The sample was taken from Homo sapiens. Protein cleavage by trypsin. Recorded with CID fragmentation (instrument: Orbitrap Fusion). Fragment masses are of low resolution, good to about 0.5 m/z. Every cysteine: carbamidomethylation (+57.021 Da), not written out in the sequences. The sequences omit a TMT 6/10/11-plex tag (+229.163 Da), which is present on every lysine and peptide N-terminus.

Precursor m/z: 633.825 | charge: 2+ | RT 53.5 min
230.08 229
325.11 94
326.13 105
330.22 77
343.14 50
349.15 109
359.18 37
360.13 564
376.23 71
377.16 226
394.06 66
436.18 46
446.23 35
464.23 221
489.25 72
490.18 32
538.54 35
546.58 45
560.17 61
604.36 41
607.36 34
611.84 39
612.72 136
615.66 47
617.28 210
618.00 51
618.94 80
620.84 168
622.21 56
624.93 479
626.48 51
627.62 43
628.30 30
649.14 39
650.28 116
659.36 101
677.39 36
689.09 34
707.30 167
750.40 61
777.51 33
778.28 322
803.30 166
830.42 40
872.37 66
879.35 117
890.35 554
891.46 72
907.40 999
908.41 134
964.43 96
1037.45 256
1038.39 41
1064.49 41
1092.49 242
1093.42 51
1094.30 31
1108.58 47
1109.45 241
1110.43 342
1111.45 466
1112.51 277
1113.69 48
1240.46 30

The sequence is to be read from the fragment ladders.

Since the precursor at m/z 633.825 has charge 2+, its neutral mass is 1265.635 Da.

y-ion series, C-terminus onward, starting at 19.018 (water plus a proton):
y ion 360.13: +341.11 = a gap (residues unknown)
y ion 489.25: +129.12 = E
y ion 560.17: +70.92 = A
y ion 617.28: +57.11 = G
y ion 803.30: +186.02 = W
y ion 890.35: +87.05 = S
Intact peptide (MH+) less the final y ion: 376.29 = F with the terminal +229.16

b series, N-terminal residue first, counted from a proton (1.007):
b1 377.16: +376.15 = F with the terminal +229.16
b2 464.23: +87.07 = S
b3 650.28: +186.05 = W
b4 707.30: +57.02 = G
b5 778.28: +70.98 = A
b6 907.40: +129.12 = E
b7 964.43: +57.03 = G
b8 1092.49: +128.06 = Q
MH+ minus water minus the last b ion: 156.14 = R

The peptide in the match is FSWGAEGQR, at 1265.636 Da by calculation.

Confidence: almost certain
Fragment ions:
m/z 360.13: y3
m/z 489.25: y4
m/z 560.17: y5
m/z 617.28: y6
m/z 803.30: y7
m/z 890.35: y8
m/z 377.16: b1
m/z 464.23: b2
m/z 650.28: b3
m/z 707.30: b4
m/z 778.28: b5
m/z 907.40: b6
m/z 964.43: b7
m/z 1092.49: b8
m/z 343.14: y3-NH3
m/z 872.37: y8-H2O
m/z 446.23: b2-H2O
m/z 349.15: a1
m/z 436.18: a2
m/z 622.21: a3
m/z 750.40: a5
m/z 879.35: a6
m/z 1064.49: a8
m/z 624.93: precursor-H2O^2
m/z 490.18: y4 iso1
m/z 891.46: y8 iso1
m/z 908.41: b6 iso1
m/z 1093.42: b8 iso1